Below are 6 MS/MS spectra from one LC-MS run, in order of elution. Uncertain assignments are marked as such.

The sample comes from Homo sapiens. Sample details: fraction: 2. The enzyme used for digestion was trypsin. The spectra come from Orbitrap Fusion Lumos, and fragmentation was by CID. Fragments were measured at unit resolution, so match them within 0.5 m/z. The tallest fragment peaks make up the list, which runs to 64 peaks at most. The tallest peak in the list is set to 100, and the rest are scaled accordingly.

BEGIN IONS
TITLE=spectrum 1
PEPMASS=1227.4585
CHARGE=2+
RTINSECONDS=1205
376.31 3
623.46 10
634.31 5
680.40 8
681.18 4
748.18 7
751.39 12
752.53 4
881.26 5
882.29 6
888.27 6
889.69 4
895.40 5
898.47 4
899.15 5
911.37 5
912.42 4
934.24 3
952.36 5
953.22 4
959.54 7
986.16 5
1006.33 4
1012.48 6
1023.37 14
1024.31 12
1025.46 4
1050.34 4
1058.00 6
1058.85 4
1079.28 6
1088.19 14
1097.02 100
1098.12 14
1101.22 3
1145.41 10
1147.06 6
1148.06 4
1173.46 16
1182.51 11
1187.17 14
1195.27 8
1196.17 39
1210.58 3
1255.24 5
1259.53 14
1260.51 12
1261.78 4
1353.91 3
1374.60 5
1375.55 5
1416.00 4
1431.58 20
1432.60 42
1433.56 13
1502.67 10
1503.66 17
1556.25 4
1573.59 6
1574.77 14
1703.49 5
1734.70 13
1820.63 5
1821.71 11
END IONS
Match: M(ox)DPNC(cam)SC(cam)AAGDSC(cam)TC(cam)AGSC(cam)K(tmt)
Estimated confidence: confident
Modified residues: oxidation on M1, carbamidomethylation on C5, carbamidomethylation on C7, carbamidomethylation on C13, carbamidomethylation on C15, carbamidomethylation on C19 and a TMT 6/10/11-plex tag on K20
Formula: C87[13C]4H149N28[15N]O38S6
Monoisotopic mass: 2452.9047 Da
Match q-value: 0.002
Organism: Homo sapiens
Residues the ladder does not order: M1-C5, S6-C7, S12-C13, S18-C19
Peak labels: y1 at 376.31 | y3 at 623.46 | b5 at 634.31 | y4 at 680.40 | y5 at 751.39 | y5 M+1 at 752.53 | b7 at 881.26 | y6 at 911.37 | b8-H2O at 934.24 | b8 at 952.36 | b9-NH3 at 1006.33 | y7 at 1012.48 | b9 at 1023.37 | y19-H2O(2+) or y19-NH3(2+) at 1145.41 | b11 at 1195.27 | y9 at 1259.53 | y9 M+1 at 1260.51 | y10 at 1374.60 | y10 M+1 at 1375.55 | y11 at 1431.58 | y12 at 1502.67 | y13 at 1573.59 | b15 at 1703.49 | y15 at 1820.63

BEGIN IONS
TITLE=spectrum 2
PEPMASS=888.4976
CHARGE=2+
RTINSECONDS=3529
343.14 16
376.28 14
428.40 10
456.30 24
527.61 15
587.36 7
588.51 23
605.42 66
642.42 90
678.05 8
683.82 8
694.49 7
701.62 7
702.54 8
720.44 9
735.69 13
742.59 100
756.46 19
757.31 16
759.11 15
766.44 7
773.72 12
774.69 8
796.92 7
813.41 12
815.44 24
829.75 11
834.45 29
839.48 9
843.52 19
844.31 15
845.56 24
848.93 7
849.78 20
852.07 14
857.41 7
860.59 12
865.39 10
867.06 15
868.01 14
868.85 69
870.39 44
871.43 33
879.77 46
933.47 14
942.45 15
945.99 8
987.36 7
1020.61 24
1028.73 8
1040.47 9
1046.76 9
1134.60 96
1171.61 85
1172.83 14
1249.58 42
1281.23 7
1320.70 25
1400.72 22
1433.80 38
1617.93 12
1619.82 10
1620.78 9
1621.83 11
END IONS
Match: (tmt)-ILADNSVNDQTK(tmt)
Estimated confidence: confident
Modified residues: a TMT 6/10/11-plex tag on the N-terminus and a TMT 6/10/11-plex tag on K12
Formula: C70[13C]8H132N18[15N]2O26
Monoisotopic mass: 1774.9831 Da
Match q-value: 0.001
Organism: Homo sapiens
Residues the ladder does not order: Q10-T11
Peak labels: b1 at 343.14 | y1 at 376.28 | a2 at 428.40 | b2 at 456.30 | y3-H2O at 587.36 | y3 at 605.42 | b4 at 642.42 | y4 at 720.44 | b5 at 756.46 | y5 at 834.45 | b6 at 843.52 | precursor-H2O(2+) at 879.77 | y6 at 933.47 | b7 at 942.45 | y7 at 1020.61 | y8 at 1134.60 | b9 at 1171.61 | y9 at 1249.58 | y10 at 1320.70 | b11 at 1400.72 | y11 at 1433.80

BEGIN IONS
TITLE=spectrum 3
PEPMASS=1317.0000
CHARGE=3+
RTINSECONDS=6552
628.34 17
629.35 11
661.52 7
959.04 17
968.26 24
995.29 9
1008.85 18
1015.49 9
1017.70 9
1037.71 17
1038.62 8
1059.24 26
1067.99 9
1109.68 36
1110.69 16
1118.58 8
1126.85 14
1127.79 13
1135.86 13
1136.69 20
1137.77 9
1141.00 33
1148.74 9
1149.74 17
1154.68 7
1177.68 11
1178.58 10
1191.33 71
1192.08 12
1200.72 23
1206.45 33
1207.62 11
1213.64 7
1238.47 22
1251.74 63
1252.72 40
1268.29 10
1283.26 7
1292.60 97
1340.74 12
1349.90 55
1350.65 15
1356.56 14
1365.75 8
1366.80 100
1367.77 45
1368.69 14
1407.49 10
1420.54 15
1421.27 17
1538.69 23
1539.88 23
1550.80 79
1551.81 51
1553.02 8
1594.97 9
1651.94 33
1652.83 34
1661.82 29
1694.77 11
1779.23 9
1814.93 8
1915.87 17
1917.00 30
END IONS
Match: (tmt)-GLVEPVNVVDN(deam)GDGTHTVTYTPSQEGPYMVSVK(tmt)
Estimated confidence: possible
Peak labels: b4 at 628.34 | y4 at 661.52 | b17(2+) at 968.26 | b18(2+) at 1017.70 | b8 at 1037.71 | b8 M+1 at 1038.62 | b19(2+) at 1067.99 | y8 at 1109.68 | y8 M+1 at 1110.69 | b9 at 1136.69 | b9 M+1 at 1137.77 | b20(2+) at 1149.74 | y19(2+) at 1177.68 | b21-H2O(2+) at 1191.33 | y20(2+) at 1206.45 | y9 at 1238.47 | b10 at 1251.74 | b10 M+1 at 1252.72 | y22(2+) or b23(2+) at 1292.60 | y23-H2O(2+) at 1340.74 | y23(2+) at 1349.90 | b24(2+) at 1356.56 | y10 or b11 at 1366.80 | y24(2+) at 1407.49 | b25(2+) at 1420.54 | b13 at 1538.69 | b13 M+1 at 1539.88 | y12 at 1550.80 | y12 M+1 at 1551.81 | y13 at 1651.94 | y13 M+1 at 1652.83 | b30(2+) at 1694.77 | y14 at 1814.93 | y15 at 1915.87 | b17-H2O at 1917.00

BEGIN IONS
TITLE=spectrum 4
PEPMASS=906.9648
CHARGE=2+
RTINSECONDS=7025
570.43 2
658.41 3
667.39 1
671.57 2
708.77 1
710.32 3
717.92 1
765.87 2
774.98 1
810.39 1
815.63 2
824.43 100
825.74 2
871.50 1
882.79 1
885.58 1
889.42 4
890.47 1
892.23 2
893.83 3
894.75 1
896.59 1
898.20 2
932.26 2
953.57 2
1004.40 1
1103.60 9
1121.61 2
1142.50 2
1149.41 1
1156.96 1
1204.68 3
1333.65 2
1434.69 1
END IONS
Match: (tmt)-QLVTSMDVTETNVF
Estimated confidence: probable
Modified residues: a TMT 6/10/11-plex tag on the N-terminus
Formula: C76[13C]4H130N17[15N]O27S
Monoisotopic mass: 1811.9178 Da
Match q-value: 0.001
Organism: Homo sapiens
Residues the ladder does not order: Q1-M6, D7-V8, N12-F14
Peak labels: y6 at 710.32 | b6 at 889.42 | b6 M+1 at 890.47 | precursor-H2O(2+) at 898.20 | b8 at 1103.60 | b9 at 1204.68 | b10 at 1333.65 | b11 at 1434.69

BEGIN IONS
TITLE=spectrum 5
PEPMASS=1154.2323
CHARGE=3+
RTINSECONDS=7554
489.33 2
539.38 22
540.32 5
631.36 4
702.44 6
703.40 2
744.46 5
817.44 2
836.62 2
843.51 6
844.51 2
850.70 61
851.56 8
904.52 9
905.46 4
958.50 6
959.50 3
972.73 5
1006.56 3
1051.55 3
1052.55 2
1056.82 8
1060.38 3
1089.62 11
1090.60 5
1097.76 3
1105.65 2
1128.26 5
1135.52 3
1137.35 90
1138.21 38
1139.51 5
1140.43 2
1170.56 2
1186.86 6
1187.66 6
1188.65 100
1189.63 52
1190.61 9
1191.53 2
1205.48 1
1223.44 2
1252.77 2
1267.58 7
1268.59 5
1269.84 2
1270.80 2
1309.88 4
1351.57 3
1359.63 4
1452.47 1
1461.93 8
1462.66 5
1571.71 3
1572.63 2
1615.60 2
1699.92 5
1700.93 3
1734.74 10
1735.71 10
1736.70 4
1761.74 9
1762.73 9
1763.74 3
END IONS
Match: (tmt)-SGDAAIVDMVPGK(tmt)PM(ox)C(triox)VESFSDYPPLGR
Estimated confidence: probable
Modified residues: a TMT 6/10/11-plex tag on the N-terminus, a TMT 6/10/11-plex tag on K13, oxidation on M15 and trioxidation on C16
Formula: C144[13C]8H240N34[15N]2O49S3
Monoisotopic mass: 3459.6766 Da
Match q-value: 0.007
Residues the ladder does not order: S1-D3, P11-K13, P14-M15, C16-V17, E18-S19, P24-R28
Peak labels: b3 at 489.33 | y5 at 539.38 | y5 M+1 at 540.32 | b5 at 631.36 | y6 at 702.44 | y6 M+1 at 703.40 | b6 at 744.46 | y7 at 817.44 | b7 at 843.51 | b7 M+1 at 844.51 | b13(2+) at 850.70 | y8 at 904.52 | y8 M+1 at 905.46 | b8 at 958.50 | b8 M+1 at 959.50 | b15(2+) at 972.73 | y9 at 1051.55 | y9 M+1 at 1052.55 | b9 at 1089.62 | b9 M+1 at 1090.60 | b17(2+) at 1097.76 | y18(2+) at 1137.35 | b10-H2O at 1170.56 | y19(2+) at 1186.86 | b10 at 1188.65 | b10 M+1 at 1189.63 | y11 at 1267.58 | y11 M+1 at 1268.59 | y21(2+) at 1309.88 | y22(2+) at 1359.63 | b23(2+) at 1461.93 | b13 at 1699.92 | b13 M+1 at 1700.93 | y15 at 1761.74 | y15 M+1 at 1762.73

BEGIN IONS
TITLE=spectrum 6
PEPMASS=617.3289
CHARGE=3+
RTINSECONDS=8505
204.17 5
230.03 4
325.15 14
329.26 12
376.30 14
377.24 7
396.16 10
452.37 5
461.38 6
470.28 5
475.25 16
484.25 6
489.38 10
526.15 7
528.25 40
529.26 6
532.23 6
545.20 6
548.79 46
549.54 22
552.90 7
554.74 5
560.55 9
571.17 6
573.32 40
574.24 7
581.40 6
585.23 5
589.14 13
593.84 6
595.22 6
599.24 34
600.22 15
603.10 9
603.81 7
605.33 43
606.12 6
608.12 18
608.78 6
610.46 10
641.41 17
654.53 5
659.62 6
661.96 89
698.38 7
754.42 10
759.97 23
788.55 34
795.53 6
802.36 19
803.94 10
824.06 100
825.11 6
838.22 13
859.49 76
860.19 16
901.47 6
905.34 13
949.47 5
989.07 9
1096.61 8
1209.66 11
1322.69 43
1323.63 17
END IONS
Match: (tmt)-LAMQEFM(ox)ILPVGAAN
Estimated confidence: probable
Modified residues: a TMT 6/10/11-plex tag on the N-terminus and oxidation on M7
Formula: C80[13C]4H137N18[15N]O23S2
Monoisotopic mass: 1848.9681 Da
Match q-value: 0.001
Organism: Homo sapiens
Residues the ladder does not order: L1-M3, Q4-E5, P10-V11
Peak labels: y2 at 204.17 | b2-H2O at 396.16 | b6(2+) at 475.25 | y6 at 528.25 | y6 M+1 at 529.26 | b3 at 545.20 | b7(2+) at 548.79 | b8(2+) at 605.33 | y7 at 641.41 | b9(2+) at 661.96 | y8 at 754.42 | b11(2+) at 759.97 | b12(2+) at 788.55 | b5 at 802.36 | b13(2+) at 824.06 | b14(2+) at 859.49 | y9 at 901.47 | b6 at 949.47 | b7 at 1096.61 | b8 at 1209.66 | b9 at 1322.69 | b9 M+1 at 1323.63